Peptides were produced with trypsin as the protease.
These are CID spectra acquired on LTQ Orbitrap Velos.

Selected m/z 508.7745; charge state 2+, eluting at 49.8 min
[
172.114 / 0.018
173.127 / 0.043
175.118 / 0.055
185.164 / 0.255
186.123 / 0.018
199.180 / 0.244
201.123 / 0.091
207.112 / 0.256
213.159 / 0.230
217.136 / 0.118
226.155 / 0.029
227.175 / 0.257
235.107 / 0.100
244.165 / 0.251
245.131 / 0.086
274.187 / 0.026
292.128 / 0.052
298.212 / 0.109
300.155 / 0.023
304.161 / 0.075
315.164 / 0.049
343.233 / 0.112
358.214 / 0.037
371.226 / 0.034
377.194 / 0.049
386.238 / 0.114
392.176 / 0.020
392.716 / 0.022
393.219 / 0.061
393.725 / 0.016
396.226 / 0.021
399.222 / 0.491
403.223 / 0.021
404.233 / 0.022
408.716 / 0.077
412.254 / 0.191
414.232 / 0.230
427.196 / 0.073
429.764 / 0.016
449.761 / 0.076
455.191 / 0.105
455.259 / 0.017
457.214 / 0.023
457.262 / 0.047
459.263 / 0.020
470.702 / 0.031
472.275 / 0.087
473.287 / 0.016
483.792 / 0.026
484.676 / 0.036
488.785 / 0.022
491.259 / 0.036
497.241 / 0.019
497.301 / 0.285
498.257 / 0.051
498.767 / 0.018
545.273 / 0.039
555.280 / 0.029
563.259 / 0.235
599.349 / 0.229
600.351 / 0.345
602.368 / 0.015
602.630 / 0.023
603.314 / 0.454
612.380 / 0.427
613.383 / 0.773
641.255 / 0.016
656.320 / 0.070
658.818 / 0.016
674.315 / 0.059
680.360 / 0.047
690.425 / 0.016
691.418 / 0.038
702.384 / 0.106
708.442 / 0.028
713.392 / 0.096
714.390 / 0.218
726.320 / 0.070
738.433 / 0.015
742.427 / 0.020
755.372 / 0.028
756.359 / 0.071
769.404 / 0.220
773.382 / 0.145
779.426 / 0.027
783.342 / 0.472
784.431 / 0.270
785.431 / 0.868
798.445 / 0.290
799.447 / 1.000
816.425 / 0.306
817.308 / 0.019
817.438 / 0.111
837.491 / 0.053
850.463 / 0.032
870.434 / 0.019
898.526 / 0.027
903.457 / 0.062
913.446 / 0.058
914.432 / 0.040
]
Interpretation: LSNVMQ[+0.9840]VPK (prob. 99%)
Calculated monoisotopic mass: 1015.5372 Da; Intensity explained: 19%; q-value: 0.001; Precursor neutral mass: 1015.534 Da
Matched peaks:
244.165 → y2
343.233 → y3
472.275 → y4
603.314 → y5
702.384 → y6
816.425 → y7
408.716 → y7++
903.457 → y8
201.123 → b2
315.164 → b3
414.232 → b4
545.273 → b5
674.315 → b6
773.382 → b7
870.434 → b8
226.155 → y2-H2O
396.226 → b4-H2O
755.372 → b7-H2O
756.359 → b7-NH3
173.127 → a2
386.238 → a4